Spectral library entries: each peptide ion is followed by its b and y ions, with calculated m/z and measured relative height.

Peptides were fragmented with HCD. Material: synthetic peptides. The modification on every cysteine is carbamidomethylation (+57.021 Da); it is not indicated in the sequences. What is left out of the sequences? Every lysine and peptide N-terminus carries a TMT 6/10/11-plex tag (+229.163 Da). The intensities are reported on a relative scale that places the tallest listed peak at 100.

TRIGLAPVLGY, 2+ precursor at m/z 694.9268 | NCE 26
182.081	6	y1
239.103	9	y2
352.187	9	y3
421.276	4	b6 2+
469.803	7	b7 2+
519.337	37	b8 2+
548.308	13	y5
575.879	100	b9 2+
604.390	55	b10 2+
619.345	2	y6
770.509	5	b5
841.546	17	b6
1037.667	20	b8
1058.636	1	y10
1150.751	7	b9
1207.772	2	b10

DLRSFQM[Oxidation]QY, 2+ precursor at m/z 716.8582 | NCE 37
182.081	19	y1
310.140	13	y2
345.197	100	b1
351.211	15	b4 2+
424.745	18	b5 2+
458.281	19	b2
488.774	81	b6 2+
562.292	10	b7 2+
614.382	15	b3
626.321	13	b8 2+
848.483	31	b5
976.541	35	b6
1088.519	13	y8

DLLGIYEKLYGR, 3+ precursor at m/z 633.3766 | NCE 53
175.119	28	y1
232.140	11	y2
345.197	100	b1
395.204	8	y3
433.276	2	y5 2+
458.281	39	b2
508.288	5	y4
571.365	17	b3
628.387	36	b4
741.471	8	b5
904.534	2	b6
1033.577	1	b7
1327.757	1	y9

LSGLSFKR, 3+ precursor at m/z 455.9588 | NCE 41
175.119	52	y1
266.692	3	y2 2+
343.254	31	b1
383.742	3	y4 2+
430.286	25	b2
468.795	5	y6 2+
487.308	100	b3
512.311	19	y7 2+
596.379	21	b7 2+
600.392	39	b4
679.445	3	y3
687.424	30	b5
766.477	6	y4
834.492	9	b6
879.561	4	y5
936.583	6	y6
1023.615	22	y7